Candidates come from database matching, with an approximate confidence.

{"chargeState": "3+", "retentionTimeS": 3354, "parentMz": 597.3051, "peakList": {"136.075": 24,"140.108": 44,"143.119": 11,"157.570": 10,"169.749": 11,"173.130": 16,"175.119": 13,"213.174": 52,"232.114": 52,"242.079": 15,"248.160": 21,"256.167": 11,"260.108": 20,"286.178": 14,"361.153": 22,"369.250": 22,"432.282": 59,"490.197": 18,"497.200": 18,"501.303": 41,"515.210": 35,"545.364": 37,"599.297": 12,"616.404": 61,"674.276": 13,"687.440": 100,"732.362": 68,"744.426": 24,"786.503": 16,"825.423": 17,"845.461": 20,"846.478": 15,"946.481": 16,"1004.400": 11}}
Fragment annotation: 248.160 [y2 +TK]; 432.282 [y3 +K[+56.0262]]; 545.364 [y4 +I]; 616.404 [y5 +A]; 687.440 [y6 +A]; 786.503 [y7 +V]; 260.108 [b2 +C[+57.0215]V]; 361.153 [b3 +T]; 490.197 [b4 +E]; 674.276 [b6 +PS]; 1004.400 [b10]; 232.114 [a2]; 256.167 [int(AAI)]; 286.178 [int(K[+56.0262]T)]; 369.250 [int(AIK[+56.0262])]; 515.210 [int(PSAGSD)]
Peptide candidates:
#1 C[+57.0215]VTEPSAGSDVAAIK[+56.0262]TK | 90%
Modified residues: carbamidomethylation on C1 and propionylation on K15 | Chemical formula: C75H128N20O28S | Intensity explained: 55% | Cleavages seen: 10 of 16 | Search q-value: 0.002 | Protein match: Medium-chain specific acyl-CoA dehydrogenase, mitochondrial (Acadm, P45952) | Organism: Mus musculus | Termini: one end was not made by the enzyme | Stretches of unproven order: C1-V2, P5-S6, A7-D10, T16-K17

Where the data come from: Sample source (organism): Mus musculus. Conditions of this sample: strain: 3T3-L1; material: differentiating adipocyte cells; extract: acetyl-lysine peptide immunoaffinity enrichment. The enzyme used for digestion was trypsin. Instrument = Q Exactive HF.